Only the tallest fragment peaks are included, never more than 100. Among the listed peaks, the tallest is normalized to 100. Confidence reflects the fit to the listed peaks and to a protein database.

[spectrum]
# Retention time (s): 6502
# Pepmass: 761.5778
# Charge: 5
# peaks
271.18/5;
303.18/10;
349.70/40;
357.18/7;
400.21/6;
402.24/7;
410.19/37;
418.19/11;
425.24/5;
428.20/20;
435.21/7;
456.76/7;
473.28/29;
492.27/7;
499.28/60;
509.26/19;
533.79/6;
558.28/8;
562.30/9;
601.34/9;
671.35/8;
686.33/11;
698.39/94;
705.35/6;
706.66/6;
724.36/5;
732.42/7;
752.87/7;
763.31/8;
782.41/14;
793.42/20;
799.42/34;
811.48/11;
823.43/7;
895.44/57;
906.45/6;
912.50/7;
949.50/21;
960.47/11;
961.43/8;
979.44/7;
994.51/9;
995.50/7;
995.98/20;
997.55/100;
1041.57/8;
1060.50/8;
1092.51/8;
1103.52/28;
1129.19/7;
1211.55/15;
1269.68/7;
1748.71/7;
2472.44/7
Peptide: LQDISELLATGAGLSESEAEPDGDHNITELPQAVAGR
Probability: 90%
Modifications: none
Theoretical neutral mass: 3802.8497 Da
Mass error: +0.8 ppm
Matched intensity: 41%
Stretches of unproven order: L1-D3, I4-E6, A9-L14, S15-E16, S17-E20, P21-I27, T28-E29, A35-R37
Matched peaks: y3 (303.18), y7++ (349.70), b3 (357.18), y4 (402.24), y5 (473.28), y6 (601.34), b6 (686.33), y7 (698.39), b7 (799.42), y8 (811.48), y17++ (895.44), b8 (912.50), y10 (1041.57), y21++ (1103.52), y23++ (1211.55)

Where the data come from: The analysed material came from Homo sapiens. Conditions of this sample: method: label-free. Digestion enzyme: trypsin. Fragmentation by HCD.